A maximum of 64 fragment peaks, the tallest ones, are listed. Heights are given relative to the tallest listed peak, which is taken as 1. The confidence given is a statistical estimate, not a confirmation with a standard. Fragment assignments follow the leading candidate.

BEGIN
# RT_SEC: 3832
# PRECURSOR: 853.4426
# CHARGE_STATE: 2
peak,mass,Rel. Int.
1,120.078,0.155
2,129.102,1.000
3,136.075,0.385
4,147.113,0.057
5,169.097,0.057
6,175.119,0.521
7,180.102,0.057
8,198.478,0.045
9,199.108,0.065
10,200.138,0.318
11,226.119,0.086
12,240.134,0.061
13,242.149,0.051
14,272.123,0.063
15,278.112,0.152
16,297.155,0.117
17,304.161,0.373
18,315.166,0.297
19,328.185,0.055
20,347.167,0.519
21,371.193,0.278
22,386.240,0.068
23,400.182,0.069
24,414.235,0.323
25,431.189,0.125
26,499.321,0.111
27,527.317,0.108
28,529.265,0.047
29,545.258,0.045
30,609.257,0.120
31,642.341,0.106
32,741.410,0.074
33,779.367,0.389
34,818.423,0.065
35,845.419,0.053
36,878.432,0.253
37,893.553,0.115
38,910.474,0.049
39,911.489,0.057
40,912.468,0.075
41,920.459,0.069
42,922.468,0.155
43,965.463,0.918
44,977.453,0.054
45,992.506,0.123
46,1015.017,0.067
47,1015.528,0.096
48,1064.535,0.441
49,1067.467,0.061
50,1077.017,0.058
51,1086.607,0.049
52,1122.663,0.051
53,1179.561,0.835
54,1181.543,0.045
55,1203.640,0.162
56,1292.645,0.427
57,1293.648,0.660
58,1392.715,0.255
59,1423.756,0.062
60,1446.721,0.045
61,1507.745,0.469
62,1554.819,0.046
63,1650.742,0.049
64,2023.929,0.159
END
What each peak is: 175.119: y1 +R | 347.167: y3 +GD | 609.257: y5 +FD | 779.367: y7 +GL | 878.432: y8 +V | 965.463: y9 +S | 1064.535: y10 +V | 1179.561: y11 +D | 1292.645: y12 +I | 200.138: b2 +AK | 315.166: b3 +D | 414.235: b4 +V | 527.317: b5 +I | 642.341: b6 +D | 741.410: b7 +V | 297.155: b3-H2O | 910.474: b9-NH3 | 386.240: a4 | 499.321: a5 | 328.185: internal-DVI | 120.078: imm F | 1293.648: y12 isotope
Rank 1: AKDVIDVSVGLFDGDR
Assignment confidence: 99%
Calculated monoisotopic mass: 1704.8683 Da | Matched intensity: 56% | Cleavages seen: 11 of 15 | Source protein: CENP-V/GFA domain-containing protein (SMACR_06832, A0A8S8ZPA1) | Position in protein: 351-366 | Taxon: Sordaria macrospora | Stretches of unproven order: A1-K2, G10-L11, F12-D13, G14-D15

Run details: Sample origin: Sordaria macrospora. Sample details: strain: R19027 (wild type); genotype: wild type; genome: PRJNA391581; material: mycelium; time: 7 days; medium: BMM liquid medium; method: trypsin digestion, pH 8. Digest: trypsin.